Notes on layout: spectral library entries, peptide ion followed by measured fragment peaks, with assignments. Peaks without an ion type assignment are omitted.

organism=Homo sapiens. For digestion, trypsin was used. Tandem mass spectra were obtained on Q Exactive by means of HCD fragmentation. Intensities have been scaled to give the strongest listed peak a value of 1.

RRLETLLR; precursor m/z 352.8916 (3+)
-----
112.087 0.210 (imm(R-NH3))
148.595 0.131 (b2-NH3++)
157.108 0.355 (b2++)
158.092 0.243 (y1-NH3)
175.118 1.000 (y1)
187.144 0.236 (int TL-CO)
215.139 0.166 (int TL)
271.177 0.226 (y2-NH3)
278.172 0.269 (b4++)
288.203 0.475 (y2)
296.182 0.265 (b2-NH3)
328.695 0.280 (b5++)
347.218 0.217 (precursor-NH3+++)
385.236 0.235 (b6++)
401.286 0.391 (y3)
409.266 0.224 (b3-NH3)
441.779 0.210 (b7++)
450.786 0.221 (y7++)
502.333 0.380 (y4)
538.304 0.172 (b4-NH3)
613.364 0.086 (y5-H2O)
631.377 0.084 (y5)
639.352 0.134 (b5-NH3)
744.461 0.095 (y6)
-----
Match confidence: high